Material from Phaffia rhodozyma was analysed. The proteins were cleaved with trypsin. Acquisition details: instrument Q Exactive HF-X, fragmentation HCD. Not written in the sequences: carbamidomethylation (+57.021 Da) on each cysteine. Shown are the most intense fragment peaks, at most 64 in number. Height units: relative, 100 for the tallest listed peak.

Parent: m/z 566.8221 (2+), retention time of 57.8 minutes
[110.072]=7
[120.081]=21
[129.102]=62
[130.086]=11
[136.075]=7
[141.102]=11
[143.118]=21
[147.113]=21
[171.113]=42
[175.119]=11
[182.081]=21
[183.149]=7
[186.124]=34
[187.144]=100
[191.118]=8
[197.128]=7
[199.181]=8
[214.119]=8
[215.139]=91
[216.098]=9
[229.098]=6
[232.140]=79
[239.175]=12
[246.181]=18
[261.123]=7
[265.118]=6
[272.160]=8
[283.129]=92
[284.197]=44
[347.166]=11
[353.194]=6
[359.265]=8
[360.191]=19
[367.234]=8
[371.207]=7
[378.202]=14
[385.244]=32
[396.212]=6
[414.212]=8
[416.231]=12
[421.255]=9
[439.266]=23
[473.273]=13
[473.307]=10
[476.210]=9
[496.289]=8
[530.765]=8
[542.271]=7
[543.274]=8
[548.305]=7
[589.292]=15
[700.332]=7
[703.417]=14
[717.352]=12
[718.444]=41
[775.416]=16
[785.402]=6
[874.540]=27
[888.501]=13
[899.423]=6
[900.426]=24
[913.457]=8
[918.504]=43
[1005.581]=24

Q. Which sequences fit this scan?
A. TISQMVVQVK (99%)

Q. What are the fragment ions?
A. 129.102 (y1-H2O); 130.086 (y1-NH3); 147.113 (y1); 187.144 (a2); 197.128 (b2-H2O); 215.139 (b2); 246.181 (y2); 473.307 (y4); 703.417 (y6); 918.504 (y8)
Likely interfering peptide: KMGVPYVIVK (2+, m/z 567.34): 359.265 (y3); 416.231 (b4); 718.444 (y6); 775.416 (b7); 874.540 (y8); 888.501 (b8); 1005.581 (y9)